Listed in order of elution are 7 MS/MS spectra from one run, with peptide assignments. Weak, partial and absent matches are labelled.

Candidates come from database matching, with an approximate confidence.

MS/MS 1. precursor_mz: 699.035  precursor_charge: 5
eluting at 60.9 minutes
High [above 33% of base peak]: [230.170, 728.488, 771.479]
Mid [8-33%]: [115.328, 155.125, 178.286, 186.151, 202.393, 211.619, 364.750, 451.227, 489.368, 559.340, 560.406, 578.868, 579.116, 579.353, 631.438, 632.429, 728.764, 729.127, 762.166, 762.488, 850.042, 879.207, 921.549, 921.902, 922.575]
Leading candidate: (+229.16)-SIEK(+229.16)RDTLALLQK(+229.16)QPPQQPAAK(+229.16)I via the M+1 peak (prob. 0.85); alternatively another sequence or form (prob. 0.15)
Calculated mass: 3489.1218 Da
Species: Homo sapiens
Labelled peaks:
230.170	tag ion
364.750	y5²⁺
489.368	y2
559.340	b3
560.406	y3
631.438	y4
728.488	y5
771.479	b14³⁺
850.042	b11²⁺
921.549	b18³⁺

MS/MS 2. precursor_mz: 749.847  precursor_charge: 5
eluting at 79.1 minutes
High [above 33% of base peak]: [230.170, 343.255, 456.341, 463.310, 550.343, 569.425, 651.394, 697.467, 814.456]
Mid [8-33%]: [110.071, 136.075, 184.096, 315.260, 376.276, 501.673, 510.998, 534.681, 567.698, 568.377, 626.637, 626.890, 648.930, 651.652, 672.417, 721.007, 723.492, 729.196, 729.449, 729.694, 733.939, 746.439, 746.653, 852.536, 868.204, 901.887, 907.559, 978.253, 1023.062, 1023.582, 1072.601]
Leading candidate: (+229.16)-LLLPGELAK(+229.16)HAVSEGTK(+229.16)AVTK(+100.02)YTSSK(+229.16) (prob. 0.75); alternatively another sequence or form (prob. 0.25)
Labelled peaks:
110.071	Imm-H
136.075	Imm-Y
230.170	tag ion
315.260	a1
343.255	b1
376.276	y1
456.341	b2
463.310	y2
510.998	b10³⁺
534.681	b11³⁺
550.343	y3
567.698	b12³⁺
569.425	b3
651.394	y4
697.467	b9²⁺
723.492	b5
746.439	precursor-NH3⁵⁺
814.456	y5
852.536	b6
868.204	b19³⁺
901.887	b20³⁺
1023.062	y14²⁺
1072.601	y15²⁺

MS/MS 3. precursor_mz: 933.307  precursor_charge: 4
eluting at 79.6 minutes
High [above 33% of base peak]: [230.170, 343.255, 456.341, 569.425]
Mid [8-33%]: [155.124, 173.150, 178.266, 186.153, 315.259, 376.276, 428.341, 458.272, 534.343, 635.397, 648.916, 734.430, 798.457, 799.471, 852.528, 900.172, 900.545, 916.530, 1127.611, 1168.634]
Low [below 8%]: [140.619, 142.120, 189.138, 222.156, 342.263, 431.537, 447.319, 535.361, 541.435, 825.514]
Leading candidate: (+229.16)-LLLPGELAK(+229.16)HAVSEGTK(+229.16)AVTK(+100.02)YTSAK(+229.16) via the M+1 peak (prob. 0.40); alternatively another sequence or form (prob. 0.60)
Labelled peaks:
230.170	tag ion
315.259	a1
343.255	b1
376.276	y1
428.341	a2
447.319	y2
456.341	b2
534.343	y3
541.435	a3
569.425	b3
635.397	y4
798.457	y5
852.528	b6
1127.611	y7
1168.634	y17²⁺

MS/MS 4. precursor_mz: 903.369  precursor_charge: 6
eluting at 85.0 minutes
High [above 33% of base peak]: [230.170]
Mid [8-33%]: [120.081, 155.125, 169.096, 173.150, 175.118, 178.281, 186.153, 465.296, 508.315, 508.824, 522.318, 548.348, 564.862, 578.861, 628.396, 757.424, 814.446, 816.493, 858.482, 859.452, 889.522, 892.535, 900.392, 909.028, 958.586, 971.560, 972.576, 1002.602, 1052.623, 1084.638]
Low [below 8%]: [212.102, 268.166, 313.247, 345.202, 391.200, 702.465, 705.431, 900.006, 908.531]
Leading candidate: [+229.1629]-DK[+229.1629]LNNLVLFDK[+229.1629]ATYDK[+229.1629]LCK[+229.1629]EVPNYK[+229.1629]LITPAVVSER via the M+3 peak (prob. 0.80); alternatively [+229.1629]-DK[+229.1629]LNNLVLFDK[+229.1629]ATYDK[+229.1629]LCK[+229.1629]EVPN[+0.9840]YK[+229.1629]LITPAVVSER via the M+2 peak (prob. 0.05)
Either deamidation, or the instrument picked a heavier isotope.
Labelled peaks, taking the likeliest candidate:
120.081	Imm-F
175.118	y1
230.170	tag ion
268.166	int PAV
345.202	b1
391.200	y3
465.296	b4²⁺
522.318	b5²⁺
578.861	b6²⁺
628.396	b7²⁺
702.465	b2
757.424	y7
858.482	y8
900.006	y14-NH3²⁺
908.531	y14²⁺
909.028	y14²⁺ 13C
971.560	y9
1084.638	y10

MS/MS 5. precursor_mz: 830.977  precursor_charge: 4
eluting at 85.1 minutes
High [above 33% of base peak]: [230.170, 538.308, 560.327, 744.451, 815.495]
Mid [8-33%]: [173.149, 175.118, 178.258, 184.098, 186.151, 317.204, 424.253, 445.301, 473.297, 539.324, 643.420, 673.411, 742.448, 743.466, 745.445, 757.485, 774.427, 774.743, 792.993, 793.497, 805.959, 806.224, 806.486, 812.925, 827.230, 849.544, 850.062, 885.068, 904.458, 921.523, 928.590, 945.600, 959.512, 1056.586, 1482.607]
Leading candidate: (+229.16)-SGVSLAALK(+229.16)K(+100.02)ALAAAGYDVEK(+229.16)NNSR (prob. 0.90)
Calculated mass: 3319.8708 Da
Labelled peaks:
175.118	y1
230.170	tag ion
317.204	b1
424.253	y5²⁺
445.301	a3
473.297	b3
538.308	y7²⁺
560.327	b4
643.420	b9²⁺
673.411	b5
744.451	b6
757.485	b10²⁺
792.993	b11²⁺
793.497	b11²⁺ 13C
815.495	b7
849.544	b12²⁺
885.068	b13²⁺
959.512	y6-NH3

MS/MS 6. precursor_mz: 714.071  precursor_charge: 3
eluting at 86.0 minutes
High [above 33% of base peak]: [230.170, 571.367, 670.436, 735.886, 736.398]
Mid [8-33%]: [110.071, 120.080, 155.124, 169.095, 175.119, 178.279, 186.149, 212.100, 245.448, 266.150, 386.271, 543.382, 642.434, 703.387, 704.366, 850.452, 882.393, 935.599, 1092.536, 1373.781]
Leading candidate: (+229.16)-LK(+100.02)VPPAINQFTQALDR (prob. 0.40); alternatively another sequence or form (prob. 0.60)
Labelled peaks:
120.080	Imm-F
175.119	y1
230.170	tag ion
266.150	int PPA
571.367	b2
642.434	a3
670.436	b3
703.387	y6
735.886	y13²⁺
850.452	y7
1092.536	y9

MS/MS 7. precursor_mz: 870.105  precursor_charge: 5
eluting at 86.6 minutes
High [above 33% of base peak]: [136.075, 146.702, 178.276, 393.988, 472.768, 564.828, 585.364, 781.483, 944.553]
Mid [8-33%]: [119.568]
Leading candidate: (+229.16)-VGAGAPVYLAAVLEYLTAEILELAGNAARDNK(+229.16)K(+229.16)TR via the M+1 peak (prob. 0.55); alternatively another sequence or form (prob. 0.45)
Labelled peaks:
136.075	Imm-Y
585.364	b5
781.483	b7
944.553	b8

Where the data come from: Species in the dataset: Homo sapiens and Rattus norvegicus. Protease: Arg-C. Instrument and fragmentation method: Orbitrap Fusion Lumos, HCD.